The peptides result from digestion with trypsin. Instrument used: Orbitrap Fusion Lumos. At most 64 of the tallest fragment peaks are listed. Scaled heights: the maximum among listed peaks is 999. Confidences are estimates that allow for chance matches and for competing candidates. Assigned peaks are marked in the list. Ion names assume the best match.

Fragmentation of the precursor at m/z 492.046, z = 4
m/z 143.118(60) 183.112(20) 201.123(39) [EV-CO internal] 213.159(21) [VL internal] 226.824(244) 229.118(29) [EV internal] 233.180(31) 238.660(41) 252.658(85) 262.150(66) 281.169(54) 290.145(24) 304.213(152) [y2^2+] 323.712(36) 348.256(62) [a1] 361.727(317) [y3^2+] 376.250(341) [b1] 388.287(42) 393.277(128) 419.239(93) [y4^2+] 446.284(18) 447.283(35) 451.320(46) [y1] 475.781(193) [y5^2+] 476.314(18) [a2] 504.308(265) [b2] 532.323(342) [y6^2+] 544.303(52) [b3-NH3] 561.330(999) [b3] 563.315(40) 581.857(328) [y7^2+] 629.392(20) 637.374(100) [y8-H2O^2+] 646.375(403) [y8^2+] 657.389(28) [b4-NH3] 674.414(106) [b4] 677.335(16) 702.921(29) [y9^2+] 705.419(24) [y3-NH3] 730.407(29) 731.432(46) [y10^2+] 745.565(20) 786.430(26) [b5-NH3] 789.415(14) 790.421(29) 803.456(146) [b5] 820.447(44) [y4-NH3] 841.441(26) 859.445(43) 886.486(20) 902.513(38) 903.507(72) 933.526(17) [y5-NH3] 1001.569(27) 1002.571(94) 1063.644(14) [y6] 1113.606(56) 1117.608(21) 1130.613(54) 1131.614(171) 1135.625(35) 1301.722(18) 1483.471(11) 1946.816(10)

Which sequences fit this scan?
[TMTpro]-AQGIEVLLDDRK[TMTpro]
Match probability: 99%

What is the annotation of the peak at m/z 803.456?
The peak at m/z 803.456 is b5: the first 5 residues (AQGIE), charge 1+.

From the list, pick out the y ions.
y1, y2, y3, y4, y5, y6, y7, y8, y9 and y10.